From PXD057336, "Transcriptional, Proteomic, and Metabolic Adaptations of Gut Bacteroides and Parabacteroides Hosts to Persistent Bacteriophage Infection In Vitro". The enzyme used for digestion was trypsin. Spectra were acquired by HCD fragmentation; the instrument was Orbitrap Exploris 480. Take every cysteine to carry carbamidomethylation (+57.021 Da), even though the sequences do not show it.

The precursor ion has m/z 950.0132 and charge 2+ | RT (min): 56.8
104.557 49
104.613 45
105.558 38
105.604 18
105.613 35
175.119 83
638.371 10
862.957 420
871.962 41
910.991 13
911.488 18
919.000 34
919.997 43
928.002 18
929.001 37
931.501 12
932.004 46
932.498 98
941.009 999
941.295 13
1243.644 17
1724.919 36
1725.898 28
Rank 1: RVGGATFQVPTEIRPDR
How sure: possible, 60%
Neutral mass: 1898.012 Da
Ions assigned:
| m/z | ion |
|---|---|
| 175.119 | y1 |
| 871.962 | y16^2 |
| 1243.644 | b12 |
| 1724.919 | b16 |
| 862.957 | b16^2 |
| 638.371 | y5-18 |
| 1725.898 | y16-17 |
| 941.009 | precursor-18^2 |